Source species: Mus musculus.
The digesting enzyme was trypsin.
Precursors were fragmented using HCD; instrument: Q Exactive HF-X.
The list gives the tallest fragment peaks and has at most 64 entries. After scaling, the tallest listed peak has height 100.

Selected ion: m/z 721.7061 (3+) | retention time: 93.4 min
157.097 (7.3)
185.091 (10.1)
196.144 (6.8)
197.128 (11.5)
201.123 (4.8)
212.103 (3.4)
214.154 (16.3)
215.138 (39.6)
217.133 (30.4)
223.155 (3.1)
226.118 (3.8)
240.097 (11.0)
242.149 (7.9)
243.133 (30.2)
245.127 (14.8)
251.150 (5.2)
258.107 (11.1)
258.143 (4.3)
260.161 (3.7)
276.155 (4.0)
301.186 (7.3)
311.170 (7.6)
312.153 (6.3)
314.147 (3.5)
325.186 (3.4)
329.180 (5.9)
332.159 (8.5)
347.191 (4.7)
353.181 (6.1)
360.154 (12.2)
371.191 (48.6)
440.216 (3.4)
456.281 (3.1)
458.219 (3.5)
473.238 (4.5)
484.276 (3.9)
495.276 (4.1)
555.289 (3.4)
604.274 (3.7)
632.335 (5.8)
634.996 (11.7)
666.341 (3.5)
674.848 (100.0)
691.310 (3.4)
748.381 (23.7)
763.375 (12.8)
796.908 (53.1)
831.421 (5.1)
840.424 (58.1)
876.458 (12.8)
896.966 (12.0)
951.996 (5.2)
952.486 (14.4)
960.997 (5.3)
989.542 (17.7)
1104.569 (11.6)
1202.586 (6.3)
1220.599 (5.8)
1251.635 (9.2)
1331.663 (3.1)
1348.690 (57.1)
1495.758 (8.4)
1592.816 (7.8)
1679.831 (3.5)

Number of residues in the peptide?
Its length is 18 residues.

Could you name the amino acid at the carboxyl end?
Lysine (K)

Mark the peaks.
157.10: int(SP-CO), 185.09: int(SP), 201.12: int(IS), 214.15: int(QI-CO), 215.14: a2, 217.13: int(PF-CO), 240.10: int(EQ-H2O), 242.15: int(QI), 243.13: b2, 245.13: int(PF), 258.11: int(EQ), 258.14: y2-H2O, 276.16: y2, 314.15: int(SPF-H2O), 329.18: y3-H2O, 332.16: int(SPF), 347.19: y3, 353.18: b3-H2O, 360.15: int(PFD), 371.19: b3, 456.28: a4, 458.22: y4-H2O, 473.24: int(PFDL), 484.28: b4, 495.28: y8^2, 604.27: int(PFPFD), 632.34: y5, 666.34: y11-NH3^2, 674.85: y11^2, 748.38: y12^2, 763.38: y6, 796.91: y13^2, 831.42: y14-H2O^2, 840.42: y14^2, 876.46: y7, 896.97: y15^2, 952.00: y16-H2O^2, 952.49: y16-NH3^2, 961.00: y16^2, 989.54: y8, 1104.57: y9, 1251.64: y10, 1331.66: y11-NH3, 1348.69: y11, 1495.76: y12, 1592.82: y13, 1679.83: y14

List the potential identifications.
LEQISPFPFDLIMREAEK
Match probability: 0.90
Could also be: none

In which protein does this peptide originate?
2-oxoglutarate dehydrogenase-like, mitochondrial (Ogdhl, E9Q7L0), residues 935 to 952.